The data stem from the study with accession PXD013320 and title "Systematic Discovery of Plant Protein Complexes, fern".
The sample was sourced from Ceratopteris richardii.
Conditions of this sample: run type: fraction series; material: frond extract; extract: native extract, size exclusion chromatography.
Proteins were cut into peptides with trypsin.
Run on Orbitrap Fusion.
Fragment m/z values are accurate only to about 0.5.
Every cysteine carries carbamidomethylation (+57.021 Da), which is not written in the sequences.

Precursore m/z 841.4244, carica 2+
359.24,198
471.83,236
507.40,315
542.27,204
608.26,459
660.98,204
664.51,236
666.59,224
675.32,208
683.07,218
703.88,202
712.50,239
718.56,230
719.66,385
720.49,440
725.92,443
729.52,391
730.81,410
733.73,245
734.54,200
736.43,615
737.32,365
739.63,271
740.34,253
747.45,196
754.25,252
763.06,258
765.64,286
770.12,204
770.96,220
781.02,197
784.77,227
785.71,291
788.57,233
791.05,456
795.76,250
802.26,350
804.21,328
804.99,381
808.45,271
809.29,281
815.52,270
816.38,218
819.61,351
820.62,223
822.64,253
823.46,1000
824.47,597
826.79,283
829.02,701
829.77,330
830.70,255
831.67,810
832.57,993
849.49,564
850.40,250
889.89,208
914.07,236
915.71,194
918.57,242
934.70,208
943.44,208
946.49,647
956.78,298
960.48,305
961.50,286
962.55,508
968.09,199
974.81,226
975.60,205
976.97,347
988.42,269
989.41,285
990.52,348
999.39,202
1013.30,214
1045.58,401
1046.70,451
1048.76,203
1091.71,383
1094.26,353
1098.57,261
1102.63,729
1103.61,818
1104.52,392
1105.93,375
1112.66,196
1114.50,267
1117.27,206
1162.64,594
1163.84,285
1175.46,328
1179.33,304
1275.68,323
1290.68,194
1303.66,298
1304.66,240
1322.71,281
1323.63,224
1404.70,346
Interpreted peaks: 507.40 y5, 608.26 y6, 736.43 y7, 849.49 y8, 962.55 y9, 1091.71 y10, 1162.64 y11, 720.49 b7, 946.49 b9, 815.52 b8-H2O, 918.57 a9, 832.57 parent-H2O^2+, 737.32 y7 13C, 850.40 y8 13C
Call: YAADVAEIIQTSTSGR (fairly high)
Elemental formula: C71H116N20O27 | Monoisotopic mass: 1680.8319 Da | Precursor mass error: +1.4 ppm | Explained intensity: 20% | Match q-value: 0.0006 | Taxon: Ceratopteris richardii